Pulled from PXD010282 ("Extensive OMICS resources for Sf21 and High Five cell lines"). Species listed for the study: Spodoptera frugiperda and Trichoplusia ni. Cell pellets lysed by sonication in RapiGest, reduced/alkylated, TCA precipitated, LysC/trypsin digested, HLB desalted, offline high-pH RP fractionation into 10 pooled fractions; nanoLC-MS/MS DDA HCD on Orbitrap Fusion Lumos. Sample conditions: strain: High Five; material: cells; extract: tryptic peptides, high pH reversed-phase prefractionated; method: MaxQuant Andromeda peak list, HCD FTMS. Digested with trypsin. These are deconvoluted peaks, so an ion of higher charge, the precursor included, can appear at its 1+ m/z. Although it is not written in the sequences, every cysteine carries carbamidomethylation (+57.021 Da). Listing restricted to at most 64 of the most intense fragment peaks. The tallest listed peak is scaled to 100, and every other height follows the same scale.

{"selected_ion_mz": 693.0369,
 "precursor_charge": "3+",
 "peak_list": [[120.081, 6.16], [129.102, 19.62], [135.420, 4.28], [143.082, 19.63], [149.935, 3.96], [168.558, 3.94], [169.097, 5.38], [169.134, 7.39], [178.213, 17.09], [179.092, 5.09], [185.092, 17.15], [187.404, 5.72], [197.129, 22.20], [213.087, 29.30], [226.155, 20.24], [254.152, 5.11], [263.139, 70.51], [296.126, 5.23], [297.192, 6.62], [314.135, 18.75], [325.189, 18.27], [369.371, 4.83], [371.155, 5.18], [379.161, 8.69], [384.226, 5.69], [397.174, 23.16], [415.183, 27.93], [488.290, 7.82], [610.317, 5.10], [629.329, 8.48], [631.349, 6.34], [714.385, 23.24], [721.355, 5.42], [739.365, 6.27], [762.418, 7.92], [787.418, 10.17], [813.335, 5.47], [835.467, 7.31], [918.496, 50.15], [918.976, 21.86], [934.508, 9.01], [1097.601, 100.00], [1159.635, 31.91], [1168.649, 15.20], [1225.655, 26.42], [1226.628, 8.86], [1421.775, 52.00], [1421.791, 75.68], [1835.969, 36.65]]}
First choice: AAVPDTTPVGAPSAKPEPKPF 90%
Elemental formula: C95H149N23O29; Calculated monoisotopic mass: 2076.0892 Da; Cleavages seen: 9 of 20; Protein: Paraplegin (LOC113504325, A0A7E5WNR7); Residues: 763-783; Species: Trichoplusia ni; Residues whose order the peaks leave open: P4-T7, P8-V9, P12-K15, P16-E17, P18-K19, P20-F21
Labelled peaks: 120.081 is immonium F | 143.082 is b2 | 169.097 is internal AP | 169.134 is internal VP-CO | 185.092 is internal PS | 197.129 is internal VP | 213.087 is internal PD | 226.155 is internal KP | 254.152 is internal PVG | 263.139 is y2 | 296.126 is internal PDT-H2O | 297.192 is internal AKP | 314.135 is internal PDT | 325.189 is internal PVGA | 384.226 is internal PSAK | 415.183 is internal PDTT | 488.290 is y4 | 610.317 is internal PSAKPE | 714.385 is y6 | 918.496 is y18++ | 1097.601 is y10 | 1168.649 is y11 | 1225.655 is y12 | 1421.775 is y14 | 1835.969 is y18